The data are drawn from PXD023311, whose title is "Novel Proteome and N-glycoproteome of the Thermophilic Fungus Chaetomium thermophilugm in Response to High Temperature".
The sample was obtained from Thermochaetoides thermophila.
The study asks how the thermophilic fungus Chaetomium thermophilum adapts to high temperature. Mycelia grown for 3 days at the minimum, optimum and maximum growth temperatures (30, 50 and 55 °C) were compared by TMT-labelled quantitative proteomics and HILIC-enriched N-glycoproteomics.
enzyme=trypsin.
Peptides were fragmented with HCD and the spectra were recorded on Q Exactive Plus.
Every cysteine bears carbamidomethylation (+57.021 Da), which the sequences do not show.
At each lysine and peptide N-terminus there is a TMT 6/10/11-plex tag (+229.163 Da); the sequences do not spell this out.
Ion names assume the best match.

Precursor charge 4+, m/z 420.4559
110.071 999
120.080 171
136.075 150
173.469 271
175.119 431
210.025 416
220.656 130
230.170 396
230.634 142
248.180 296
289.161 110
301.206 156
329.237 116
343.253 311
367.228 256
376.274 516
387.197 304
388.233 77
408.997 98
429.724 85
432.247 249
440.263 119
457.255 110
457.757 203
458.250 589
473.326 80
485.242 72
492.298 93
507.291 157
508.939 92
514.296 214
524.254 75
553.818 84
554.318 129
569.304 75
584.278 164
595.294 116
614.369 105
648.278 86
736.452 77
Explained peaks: 175.119: y1; 458.250: y3; 301.206: b1; 432.247: b2; 569.304: b3; 485.242: b7 2+; 110.071: H immonium; 230.170: whole tag
Putative peptide: AMHTNGQHDPWR [99%]
Modified residues: only the fixed ones
Monoisotopic mass: 1677.7997 Da
Bonds covered: 6 of 11
From protein: Serine-type peptidase-like protein (CTHT_0045610, G0S9E9)
Location: 465-476
Organism: Chaetomium thermophilum
Observed mass: 1677.794 Da
Probably mixed in: LPPQAHPDR, charge 3, m/z 420.57; its peaks: 387.197: y3; 524.254: y4; 595.294: y5; 736.452: b5